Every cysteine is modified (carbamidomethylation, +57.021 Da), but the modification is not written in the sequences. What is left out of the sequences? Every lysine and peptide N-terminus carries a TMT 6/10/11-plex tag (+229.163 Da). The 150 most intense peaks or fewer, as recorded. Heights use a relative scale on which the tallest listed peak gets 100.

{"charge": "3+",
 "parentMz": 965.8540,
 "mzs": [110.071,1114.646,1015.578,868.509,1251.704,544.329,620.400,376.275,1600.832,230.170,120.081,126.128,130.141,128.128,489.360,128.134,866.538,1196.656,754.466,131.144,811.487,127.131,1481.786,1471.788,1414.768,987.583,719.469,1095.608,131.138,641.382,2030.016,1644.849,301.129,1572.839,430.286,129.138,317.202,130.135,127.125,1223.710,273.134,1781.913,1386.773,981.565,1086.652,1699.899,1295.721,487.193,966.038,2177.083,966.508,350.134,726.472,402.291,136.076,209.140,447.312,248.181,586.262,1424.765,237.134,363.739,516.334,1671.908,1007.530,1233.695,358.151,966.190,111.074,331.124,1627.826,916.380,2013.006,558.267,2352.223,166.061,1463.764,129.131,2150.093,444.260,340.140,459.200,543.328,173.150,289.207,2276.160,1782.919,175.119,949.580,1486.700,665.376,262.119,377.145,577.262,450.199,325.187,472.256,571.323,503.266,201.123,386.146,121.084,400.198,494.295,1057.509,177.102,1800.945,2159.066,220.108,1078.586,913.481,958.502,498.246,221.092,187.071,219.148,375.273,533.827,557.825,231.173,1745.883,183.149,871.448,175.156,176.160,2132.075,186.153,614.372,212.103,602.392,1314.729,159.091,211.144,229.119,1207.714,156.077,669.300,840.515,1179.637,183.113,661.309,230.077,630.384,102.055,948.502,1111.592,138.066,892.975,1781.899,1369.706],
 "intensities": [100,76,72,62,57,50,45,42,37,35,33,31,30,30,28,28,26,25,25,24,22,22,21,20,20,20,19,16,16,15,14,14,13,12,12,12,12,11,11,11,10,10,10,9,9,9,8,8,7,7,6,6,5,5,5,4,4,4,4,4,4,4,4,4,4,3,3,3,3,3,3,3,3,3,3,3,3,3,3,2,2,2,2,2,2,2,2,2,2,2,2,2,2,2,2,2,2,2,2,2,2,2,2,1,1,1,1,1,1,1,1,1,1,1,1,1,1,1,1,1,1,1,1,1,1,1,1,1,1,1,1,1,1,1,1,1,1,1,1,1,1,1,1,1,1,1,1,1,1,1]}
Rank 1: SINPLGGFVHYGEVTNDFVMLK
Probability: 0.99
PTMs: only the fixed ones
Calculated mass: 2894.5406 Da
Precursor error: -0.2 ppm
Share of listed intensity explained: 93%
Bond coverage: 21 of 21
Taxon: Homo sapiens
Measured neutral mass: 2894.540 Da
Fragment assignments:
y1: 376.28
y2: 489.36
y3: 620.40
y4: 719.47
y5: 866.54
y6: 981.57
y7: 1095.61
y8: 1196.66
y9: 1295.72
y10: 1424.77
y11: 1481.79
y12: 1644.85
y13: 1781.91
y19: 2352.22
b1: 317.20
b2: 430.29
b3: 544.33
b4: 641.38
b5: 754.47
b6: 811.49
b7: 868.51
b8: 1015.58
b9: 1114.65
b10: 1251.70
b11: 1414.77
b12: 1471.79
b13: 1600.83
b14: 1699.90
b15: 1800.95
b17: 2030.02
b18: 2177.08
b19: 2276.16
y3-H2O: 602.39
y7-NH3: 1078.59
y8-NH3: 1179.64
y11-H2O: 1463.76
y12-NH3: 1627.83
b10-H2O: 1233.70
b17-NH3: 2013.01
b18-H2O: 2159.07
a1: 289.21
a2: 402.29
a3: 516.33
a5: 726.47
a7: 840.52
a8: 987.58
a9: 1086.65
a10: 1223.71
a11: 1386.77
a13: 1572.84
a14: 1671.91
internal VT-H2O: 183.11
internal PL-CO: 183.15
internal GE: 187.07
internal VT: 201.12
internal VH-CO: 209.14
internal PL: 211.14
internal NP: 212.10
internal YG: 221.09
internal EV: 229.12
internal ND: 230.08
internal VH: 237.13
internal GGF: 262.12
internal HY-CO: 273.13
internal HY: 301.13
internal INP: 325.19
internal TND: 331.12
internal YGE: 350.13
internal HYG: 358.15
internal NDF: 377.15
internal VHY: 400.20
internal PLGGF: 472.26
internal HYGE: 487.19
internal PLGGFV: 571.32
immonium E: 102.06
immonium H: 110.07
immonium F: 120.08
immonium Y: 136.08
intact tag: 230.17
reporter: 126.13
reporter: 127.13
reporter: 127.13
reporter: 128.13
reporter: 128.13
reporter: 129.13
reporter: 129.14
reporter: 130.14
reporter: 130.14
reporter: 131.14
reporter: 131.14
immonium H 13C: 111.07
immonium F 13C: 121.08
intact tag 13C: 231.17
y13 13C: 1782.92

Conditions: The sample originates from Homo sapiens. enzyme=trypsin. The spectra were recorded on Q Exactive HF-X. Processing: isotope clusters collapsed and converted to charge 1; other peaks left as measured.